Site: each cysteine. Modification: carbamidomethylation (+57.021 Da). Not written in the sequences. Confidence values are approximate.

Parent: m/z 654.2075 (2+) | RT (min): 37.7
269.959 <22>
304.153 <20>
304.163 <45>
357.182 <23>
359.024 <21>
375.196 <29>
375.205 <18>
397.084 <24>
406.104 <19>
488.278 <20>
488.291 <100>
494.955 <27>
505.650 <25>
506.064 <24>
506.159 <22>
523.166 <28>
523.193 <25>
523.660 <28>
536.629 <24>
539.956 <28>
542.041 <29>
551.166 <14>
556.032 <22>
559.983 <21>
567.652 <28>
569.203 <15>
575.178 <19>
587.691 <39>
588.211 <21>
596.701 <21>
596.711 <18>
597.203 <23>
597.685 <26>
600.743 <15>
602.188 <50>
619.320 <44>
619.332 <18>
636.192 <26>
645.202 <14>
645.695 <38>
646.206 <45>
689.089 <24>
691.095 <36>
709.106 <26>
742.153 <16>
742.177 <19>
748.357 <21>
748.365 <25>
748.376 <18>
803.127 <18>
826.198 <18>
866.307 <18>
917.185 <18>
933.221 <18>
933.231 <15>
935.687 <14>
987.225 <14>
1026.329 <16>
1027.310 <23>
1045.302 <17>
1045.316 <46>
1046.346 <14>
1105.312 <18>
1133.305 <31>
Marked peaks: y2 +ER at 304.163; y7 at 1105.312; b8 at 1133.305; precursor-H2O++ at 645.202; precursor-NH3++ at 645.695
Hits:
#1 MAY[Phospho]EY[Phospho]ADER - strong
Mods: phosphorylation on Y3 and phosphorylation on Y5; Mass error: +2.0 ppm; Intensity explained: 9%; Cleavages seen: 3 of 8; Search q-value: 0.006; Neutral mass: 1306.400 Da; Residues whose order the peaks leave open: M1-A2, Y3-D7

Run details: In terms of species, the sample is from Homo sapiens. Conditions of this sample: strain: HEK293T; material: cell lysate; extract: TiO2 phosphopeptide enrichment. Digestion of the proteins employed trypsin.